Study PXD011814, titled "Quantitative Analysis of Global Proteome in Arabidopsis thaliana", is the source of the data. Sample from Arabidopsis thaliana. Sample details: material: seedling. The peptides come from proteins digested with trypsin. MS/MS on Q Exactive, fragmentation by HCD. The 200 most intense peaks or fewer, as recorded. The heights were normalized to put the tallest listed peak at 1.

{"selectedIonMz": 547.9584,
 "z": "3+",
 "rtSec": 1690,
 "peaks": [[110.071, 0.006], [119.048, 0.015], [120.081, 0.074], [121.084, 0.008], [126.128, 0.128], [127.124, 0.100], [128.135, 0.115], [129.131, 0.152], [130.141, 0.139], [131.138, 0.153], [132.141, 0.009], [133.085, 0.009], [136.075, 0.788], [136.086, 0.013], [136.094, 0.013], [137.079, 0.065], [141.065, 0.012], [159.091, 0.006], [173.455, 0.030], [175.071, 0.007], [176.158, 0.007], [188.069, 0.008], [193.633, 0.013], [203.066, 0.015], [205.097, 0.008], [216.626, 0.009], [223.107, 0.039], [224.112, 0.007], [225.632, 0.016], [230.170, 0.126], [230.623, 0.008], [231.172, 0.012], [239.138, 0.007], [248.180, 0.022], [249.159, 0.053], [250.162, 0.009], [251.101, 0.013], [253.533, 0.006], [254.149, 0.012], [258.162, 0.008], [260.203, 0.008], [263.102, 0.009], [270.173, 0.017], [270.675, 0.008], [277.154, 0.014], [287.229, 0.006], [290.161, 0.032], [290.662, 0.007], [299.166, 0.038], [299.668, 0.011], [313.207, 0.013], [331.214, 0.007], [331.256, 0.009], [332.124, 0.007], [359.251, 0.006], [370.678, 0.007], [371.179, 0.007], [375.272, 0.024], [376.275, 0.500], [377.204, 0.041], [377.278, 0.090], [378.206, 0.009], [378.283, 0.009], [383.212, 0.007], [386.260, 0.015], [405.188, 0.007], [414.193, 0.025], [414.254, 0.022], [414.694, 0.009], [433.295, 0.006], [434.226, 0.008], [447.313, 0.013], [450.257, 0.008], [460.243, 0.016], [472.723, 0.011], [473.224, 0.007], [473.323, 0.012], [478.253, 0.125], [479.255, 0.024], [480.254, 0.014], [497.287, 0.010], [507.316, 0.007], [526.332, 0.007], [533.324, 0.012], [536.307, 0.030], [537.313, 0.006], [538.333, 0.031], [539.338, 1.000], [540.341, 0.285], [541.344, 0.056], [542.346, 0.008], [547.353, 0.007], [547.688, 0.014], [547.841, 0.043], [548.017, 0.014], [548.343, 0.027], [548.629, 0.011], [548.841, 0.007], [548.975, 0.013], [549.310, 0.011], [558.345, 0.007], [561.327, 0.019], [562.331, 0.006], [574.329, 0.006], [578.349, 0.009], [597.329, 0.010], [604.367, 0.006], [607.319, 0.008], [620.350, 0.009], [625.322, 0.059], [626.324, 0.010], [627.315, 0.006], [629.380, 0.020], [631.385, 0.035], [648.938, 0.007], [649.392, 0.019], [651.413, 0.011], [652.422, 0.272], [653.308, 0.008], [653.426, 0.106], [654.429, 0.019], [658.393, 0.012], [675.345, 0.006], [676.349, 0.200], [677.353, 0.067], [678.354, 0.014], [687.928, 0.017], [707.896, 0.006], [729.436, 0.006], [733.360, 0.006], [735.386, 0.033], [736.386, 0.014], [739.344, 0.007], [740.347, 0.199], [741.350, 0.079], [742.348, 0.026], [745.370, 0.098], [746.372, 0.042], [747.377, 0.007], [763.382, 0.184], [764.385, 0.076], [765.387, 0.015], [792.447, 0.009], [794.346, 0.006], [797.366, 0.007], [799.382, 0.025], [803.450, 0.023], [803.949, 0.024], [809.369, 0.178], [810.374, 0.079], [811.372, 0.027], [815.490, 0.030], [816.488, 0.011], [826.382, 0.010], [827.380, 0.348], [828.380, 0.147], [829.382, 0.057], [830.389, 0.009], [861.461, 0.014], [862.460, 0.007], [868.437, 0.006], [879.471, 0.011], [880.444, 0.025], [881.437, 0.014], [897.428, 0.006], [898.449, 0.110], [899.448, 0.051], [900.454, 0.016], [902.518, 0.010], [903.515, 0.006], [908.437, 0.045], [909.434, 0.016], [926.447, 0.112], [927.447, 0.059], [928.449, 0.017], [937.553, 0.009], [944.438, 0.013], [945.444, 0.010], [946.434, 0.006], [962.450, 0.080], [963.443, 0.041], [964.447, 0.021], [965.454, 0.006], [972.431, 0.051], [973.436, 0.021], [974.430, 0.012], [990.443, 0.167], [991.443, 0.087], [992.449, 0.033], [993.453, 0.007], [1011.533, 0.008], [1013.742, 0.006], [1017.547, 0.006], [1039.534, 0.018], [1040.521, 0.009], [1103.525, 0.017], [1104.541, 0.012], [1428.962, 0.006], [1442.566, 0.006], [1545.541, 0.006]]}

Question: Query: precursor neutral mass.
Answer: With 1.00728 as the proton mass, (m/z − 1.00728) × 3 = 1640.853 Da.

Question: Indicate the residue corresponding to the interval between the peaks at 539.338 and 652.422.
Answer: Measured gap 113.084 versus residue mass 113.084: a match to leucine or isoleucine (L/I).

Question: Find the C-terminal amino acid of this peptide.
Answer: That is lysine (K).

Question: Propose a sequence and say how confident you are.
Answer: [+229.1629]-M[+15.9949]TFDSYLYK[+229.1629] [confident, 99%]

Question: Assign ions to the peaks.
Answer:
376.275  y1
539.338  y2
270.173  y2 2+
652.422  y3
815.490  y4
902.518  y5
1017.547  y6
377.204  b1
478.253  b2
625.322  b3
740.347  b4
827.380  b5
990.443  b6
1103.525  b7
359.251  y1-NH3
414.254  b2-CH4SO
460.243  b2-H2O
561.327  b3-CH4SO
676.349  b4-CH4SO
763.382  b5-CH4SO
809.369  b5-H2O
926.447  b6-CH4SO
972.431  b6-H2O
1039.534  b7-CH4SO
450.257  a2
597.329  a3
799.382  a5
962.450  a6
175.071  int(DS-CO)
203.066  int(DS)
223.107  int(SY-CO)
249.159  int(YL-CO)
251.101  int(SY)
263.102  int(FD)
277.154  int(YL)
120.081  imm. F
136.075  imm. Y
230.170  intact tag
126.128  reporter ion
127.124  reporter ion
128.135  reporter ion
129.131  reporter ion
130.141  reporter ion
131.138  reporter ion
121.084  imm. F 13C
132.141  reporter ion 13C
137.079  imm. Y 13C
224.112  int(SY-CO) 13C
231.172  intact tag 13C
250.162  int(YL-CO) 13C
270.675  y2 2+ 13C
377.278  y1 13C
378.206  b1 13C
378.283  y1 13C2
479.255  b2 13C
480.254  b2 13C2
540.341  y2 13C
541.344  y2 13C2
542.346  y2 13C3
562.331  b3-CH4SO 13C
626.324  b3 13C
653.426  y3 13C
654.429  y3 13C2
677.353  b4-CH4SO 13C
678.354  b4-CH4SO 13C2
741.350  b4 13C
742.348  b4 13C2
764.385  b5-CH4SO 13C
765.387  b5-CH4SO 13C2
810.374  b5-H2O 13C
811.372  b5-H2O 13C2
816.488  y4 13C
828.380  b5 13C
829.382  b5 13C2
830.389  b5 13C3
903.515  y5 13C
927.447  b6-CH4SO 13C
928.449  b6-CH4SO 13C2
973.436  b6-H2O 13C
991.443  b6 13C
992.449  b6 13C2
993.453  b6 13C3

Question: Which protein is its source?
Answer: Geranylgeranyl diphosphate reductase, chloroplastic (CHLP, Q9CA67), residues 423 to 431.

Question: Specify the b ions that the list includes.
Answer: b1, b2, b3, b4, b5, b6 and b7.

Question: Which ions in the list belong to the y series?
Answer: y1, y2, y3, y4, y5 and y6.

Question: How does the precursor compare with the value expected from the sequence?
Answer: Theoretical m/z = 547.9581, thus error = +0.5 ppm.